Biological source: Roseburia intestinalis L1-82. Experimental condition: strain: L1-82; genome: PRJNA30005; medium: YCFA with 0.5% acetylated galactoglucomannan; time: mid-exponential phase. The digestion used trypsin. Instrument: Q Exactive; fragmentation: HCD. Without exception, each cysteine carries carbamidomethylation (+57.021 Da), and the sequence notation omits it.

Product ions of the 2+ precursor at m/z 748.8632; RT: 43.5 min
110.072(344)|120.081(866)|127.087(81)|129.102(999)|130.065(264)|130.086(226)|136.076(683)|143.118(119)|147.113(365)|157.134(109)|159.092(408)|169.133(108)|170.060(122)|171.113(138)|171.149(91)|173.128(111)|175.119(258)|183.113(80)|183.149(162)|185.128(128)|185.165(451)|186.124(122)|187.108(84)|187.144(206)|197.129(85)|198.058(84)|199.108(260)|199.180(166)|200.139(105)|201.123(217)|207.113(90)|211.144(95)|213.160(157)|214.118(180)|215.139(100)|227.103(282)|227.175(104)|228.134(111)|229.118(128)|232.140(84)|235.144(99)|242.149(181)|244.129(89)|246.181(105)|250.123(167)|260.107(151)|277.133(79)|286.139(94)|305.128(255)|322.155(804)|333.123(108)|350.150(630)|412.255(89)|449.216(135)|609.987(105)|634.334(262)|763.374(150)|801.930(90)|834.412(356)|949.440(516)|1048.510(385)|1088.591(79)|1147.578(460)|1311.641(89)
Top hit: WYVVDAEGMTLGR
Conf.: 99%
Other candidates: none
PTMs: none; Chemical formula: C67H101N17O20S; Theoretical neutral mass: 1495.7129 Da; Error: -0.7 ppm; Intensity explained: 37%; Bond coverage: 8 of 12; Protein's organism: Roseburia intestinalis; Neutral mass: 1495.712 Da; Order not fixed by the main ion series: W1-Y2, G8-L11
Ions assigned: 136.076 [imm(Y)] | 159.092 [imm(W)] | 175.119 [y_1] | 232.140 [y_2] | 286.139 [int. VDA] | 322.155 [a_2] | 350.150 [b_2] | 449.216 [b_3] | 634.334 [y_6] | 763.374 [y_7] | 834.412 [y_8] | 949.440 [y_9] | 1048.510 [y_10] | 1147.578 [y_11]